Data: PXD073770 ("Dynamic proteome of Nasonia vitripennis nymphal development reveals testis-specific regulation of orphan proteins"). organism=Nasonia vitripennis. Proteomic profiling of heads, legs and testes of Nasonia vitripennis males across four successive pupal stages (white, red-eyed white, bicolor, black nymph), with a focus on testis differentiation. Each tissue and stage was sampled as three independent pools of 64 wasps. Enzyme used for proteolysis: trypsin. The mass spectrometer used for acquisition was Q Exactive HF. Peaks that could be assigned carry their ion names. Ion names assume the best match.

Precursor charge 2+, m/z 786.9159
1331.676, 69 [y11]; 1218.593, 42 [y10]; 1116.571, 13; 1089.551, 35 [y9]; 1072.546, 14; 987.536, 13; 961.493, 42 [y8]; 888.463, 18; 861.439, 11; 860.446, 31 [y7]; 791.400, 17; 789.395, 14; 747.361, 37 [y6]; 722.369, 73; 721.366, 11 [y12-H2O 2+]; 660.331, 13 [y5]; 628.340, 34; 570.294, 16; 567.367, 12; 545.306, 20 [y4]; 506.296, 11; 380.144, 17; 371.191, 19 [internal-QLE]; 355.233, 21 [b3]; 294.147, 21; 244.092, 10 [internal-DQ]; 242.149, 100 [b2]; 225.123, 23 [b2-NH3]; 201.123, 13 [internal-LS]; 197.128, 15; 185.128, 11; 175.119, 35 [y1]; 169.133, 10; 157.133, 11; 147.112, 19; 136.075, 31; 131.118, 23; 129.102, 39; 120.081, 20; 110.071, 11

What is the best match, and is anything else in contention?
IQLEQTLSDQIER
Probability correct: 99%

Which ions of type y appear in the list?
y1, y4, y5, y6, y7, y8, y9, y10 and y11.